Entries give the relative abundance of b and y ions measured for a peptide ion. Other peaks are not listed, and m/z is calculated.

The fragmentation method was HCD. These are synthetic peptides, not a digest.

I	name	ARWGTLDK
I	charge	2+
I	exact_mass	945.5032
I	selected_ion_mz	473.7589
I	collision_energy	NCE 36
M/Z|height|Ion
147.113|80|y(1)
228.146|28|b(2)
262.140|65|y(2)
286.651|5|b(5)^2
375.224|8|y(3)
414.225|5|b(3)
438.240|1|y(7)^2
471.246|16|b(4)
476.271|3|y(4)
533.293|8|y(5)
572.294|92|b(5)
685.378|40|b(6)
719.372|13|y(6)
800.405|100|b(7)
END

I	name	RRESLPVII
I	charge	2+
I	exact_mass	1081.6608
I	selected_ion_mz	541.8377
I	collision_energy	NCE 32
M/Z|height|Ion
132.102|6|y(1)
245.186|20|y(2)
265.146|2|b(4)^2
313.210|7|b(2)
321.688|7|b(5)^2
370.214|34|b(6)^2
419.748|100|b(7)^2
441.307|7|y(4)
442.252|1|b(3)
476.290|67|b(8)^2
529.284|1|b(4)
554.391|1|y(5)
642.368|7|b(5)
739.421|1|b(6)
838.489|21|b(7)
926.567|1|y(8)
951.573|3|b(8)
END

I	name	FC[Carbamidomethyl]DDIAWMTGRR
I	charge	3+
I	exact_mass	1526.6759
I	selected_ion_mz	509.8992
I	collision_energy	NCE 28
M/Z|height|Ion
175.119|3|y(1)
308.106|10|b(2)
310.668|1|y(5)^2
388.242|1|y(3)
403.708|2|y(6)^2
423.133|1|b(3)
439.227|7|y(7)^2
489.289|1|y(4)
495.769|16|y(8)^2
538.160|1|b(4)
553.282|17|y(9)^2
610.796|100|y(10)^2
620.330|1|y(5)
690.811|81|y(11)^2
722.281|1|b(6)
806.409|1|y(6)
END

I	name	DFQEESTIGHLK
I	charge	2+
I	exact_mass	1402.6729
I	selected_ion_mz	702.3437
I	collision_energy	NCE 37
M/Z|height|Ion
147.113|20|y(1)
260.197|36|y(2)
263.103|56|b(2)
378.224|3|y(7)^2
391.161|27|b(3)
397.256|44|y(3)
454.277|100|y(4)
520.204|12|b(4)
567.361|37|y(5)
649.246|4|b(5)
668.409|28|y(6)
755.441|63|y(7)
884.484|55|y(8)
1013.526|61|y(9)
1141.585|10|y(10)
END

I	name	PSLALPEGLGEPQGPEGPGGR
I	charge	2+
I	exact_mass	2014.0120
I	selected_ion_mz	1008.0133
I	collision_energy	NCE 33
M/Z|height|Ion
175.119|6|y(1)
185.092|21|b(2)
298.176|40|b(3)
369.213|94|b(4)
386.215|5|y(4)
443.236|24|y(5)
482.297|18|b(5)
669.331|8|y(7)
726.353|11|y(8)
823.910|3|y(17)^2
878.498|3|b(9)
951.464|48|y(10)
1080.507|4|y(11)
1137.528|18|y(12)
1250.612|4|y(13)
1307.634|17|y(14)
1533.729|100|y(16)
1646.813|7|y(17)
END

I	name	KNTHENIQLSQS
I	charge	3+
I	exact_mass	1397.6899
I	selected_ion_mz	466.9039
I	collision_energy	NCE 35
M/Z|height|Ion
106.050|75|y(1)
234.108|13|y(2)
362.672|24|b(6)^2
419.214|38|b(7)^2
483.244|100|b(8)^2
539.786|19|b(9)^2
724.337|12|b(6)
837.421|32|b(7)
965.480|15|b(8)
END

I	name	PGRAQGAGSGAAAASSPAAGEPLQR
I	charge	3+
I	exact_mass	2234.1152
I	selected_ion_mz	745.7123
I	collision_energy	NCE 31
M/Z|height|Ion
155.081|1|b(2)
175.119|6|y(1)
257.161|1|y(4)^2
303.178|2|y(2)
311.183|1|b(3)
348.183|1|b(8)^2
382.220|2|b(4)
391.699|1|b(9)^2
420.210|10|b(10)^2
455.728|32|b(11)^2
469.756|48|y(9)^2
491.247|64|b(12)^2
510.278|5|b(5)
513.314|27|y(4)
526.765|52|b(13)^2
562.284|21|b(14)^2
567.300|3|b(6)
605.800|10|b(15)^2
638.337|5|b(7)
642.357|5|y(5)
649.316|5|b(16)^2
695.358|3|b(8)
697.842|1|b(17)^2
699.378|31|y(6)
733.361|3|b(18)^2
770.416|25|y(7)
782.390|3|b(9)
839.412|6|b(10)
841.453|18|y(8)
910.438|12|b(22)^2
910.449|12|b(11)
938.505|100|y(9)
981.486|11|b(12)
1025.537|21|y(10)
1052.523|7|b(13)
1112.569|26|y(11)
1123.560|8|b(14)
1183.607|13|y(12)
1210.592|5|b(15)
1254.644|5|y(13)
1297.624|11|b(16)
1325.681|1|y(14)
END

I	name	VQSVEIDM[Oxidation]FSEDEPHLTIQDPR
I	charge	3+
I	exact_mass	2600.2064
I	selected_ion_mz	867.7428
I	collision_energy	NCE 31
M/Z|height|Ion
175.119|7|y(1)
228.134|18|b(2)
272.172|100|y(2)
315.166|9|b(3)
387.199|2|y(3)
515.257|2|y(4)
543.277|2|b(5)
729.389|8|y(6)
915.920|2|y(15)^2
973.433|5|y(16)^2
1076.585|9|y(9)
1094.497|5|y(18)^2
1187.547|5|y(20)^2
1536.729|2|y(13)
END

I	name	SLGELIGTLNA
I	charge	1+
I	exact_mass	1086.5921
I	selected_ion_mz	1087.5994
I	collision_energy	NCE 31
M/Z|height|Ion
201.123|27|b(2)
204.098|22|y(2)
258.145|22|b(3)
317.182|11|y(3)
387.187|97|b(4)
418.230|2|y(4)
475.251|8|y(5)
500.271|100|b(5)
588.335|19|y(6)
613.356|31|b(6)
670.377|8|b(7)
701.419|4|y(7)
771.425|16|b(8)
884.509|3|b(9)
END